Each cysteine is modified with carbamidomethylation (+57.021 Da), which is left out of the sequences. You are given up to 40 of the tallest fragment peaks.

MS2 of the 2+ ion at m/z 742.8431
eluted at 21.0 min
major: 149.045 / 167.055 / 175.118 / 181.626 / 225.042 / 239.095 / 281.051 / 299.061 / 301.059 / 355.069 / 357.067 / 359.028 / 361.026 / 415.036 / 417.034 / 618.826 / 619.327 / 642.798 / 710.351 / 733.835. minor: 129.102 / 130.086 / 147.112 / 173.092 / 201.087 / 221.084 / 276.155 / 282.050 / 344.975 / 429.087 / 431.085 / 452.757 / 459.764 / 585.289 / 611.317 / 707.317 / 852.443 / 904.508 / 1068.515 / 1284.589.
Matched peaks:
y1 +K	147.112
y2 +E	276.155
y7	852.443
y9 +SE	1068.515
y10++ +T	585.289
y11 +D	1284.589
y11++	642.798
y12++ +E	707.317
b2 +AE	201.087
y1-H2O	129.102
y1-NH3	130.086
a2	173.092
prec-H2O++	733.835
Putative IDs: {"AEDTSEKEFTAEK": 0.99}
Molecular formula: C62H97N15O27
Precursor error: +2.6 ppm
Backbone bonds with an ion: 7 of 12
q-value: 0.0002

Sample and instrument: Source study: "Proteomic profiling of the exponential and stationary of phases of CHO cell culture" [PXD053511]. Species of origin: Cricetulus griseus. Conditions of this sample: strain: CHO-K1GS (non-antibody producing); material: cell pellet; medium: CD FortiCHO with 4 mM L-glutamine; treatment: cycloheximide before harvest; dose: 100 µg/ml for 5 min; time: 96 h (exponential phase). Proteins were digested with trypsin. Mass spectrometer: Orbitrap Eclipse. Fragmentation method: HCD.